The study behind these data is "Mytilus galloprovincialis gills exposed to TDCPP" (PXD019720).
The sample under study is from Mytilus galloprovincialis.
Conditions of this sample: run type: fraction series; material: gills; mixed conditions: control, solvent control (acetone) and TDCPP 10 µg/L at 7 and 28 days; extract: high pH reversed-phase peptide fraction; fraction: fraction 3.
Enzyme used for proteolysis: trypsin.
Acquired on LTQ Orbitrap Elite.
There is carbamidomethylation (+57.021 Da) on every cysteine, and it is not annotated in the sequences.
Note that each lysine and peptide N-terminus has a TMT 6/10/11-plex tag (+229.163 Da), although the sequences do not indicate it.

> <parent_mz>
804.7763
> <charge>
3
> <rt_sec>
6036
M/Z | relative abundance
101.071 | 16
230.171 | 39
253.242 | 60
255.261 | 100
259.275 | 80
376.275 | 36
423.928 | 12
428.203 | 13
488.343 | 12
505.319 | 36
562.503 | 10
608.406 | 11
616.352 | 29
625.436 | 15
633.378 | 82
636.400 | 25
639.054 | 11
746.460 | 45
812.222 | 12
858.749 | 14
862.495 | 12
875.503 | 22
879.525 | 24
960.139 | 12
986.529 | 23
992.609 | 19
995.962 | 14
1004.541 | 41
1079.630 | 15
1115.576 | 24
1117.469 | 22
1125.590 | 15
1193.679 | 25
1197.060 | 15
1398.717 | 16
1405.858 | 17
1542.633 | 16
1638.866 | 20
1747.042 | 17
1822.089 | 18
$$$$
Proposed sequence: GRPIPELSNSQEEIQEK (99%)
Modifications: only the fixed ones
Theoretical neutral mass: 2411.3062 Da
Precursor error: +0.4 ppm
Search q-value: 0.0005
Protein: Muscle-specific i protein isoform (AM593_06864, A0A3R5Q2Z3)
Fragment matches: 376.275 is y1, 505.319 is y2, 633.378 is y3, 746.460 is y4, 875.503 is y5, 1004.541 is y6, 879.525 is b6, 992.609 is b7, 1079.630 is b8, 1193.679 is b9, 616.352 is y3-NH3, 986.529 is y6-H2O, 1115.576 is y7-NH3, 636.400 is b4-NH3, 862.495 is b6-NH3, 101.071 is immonium Q, 230.171 is tag ion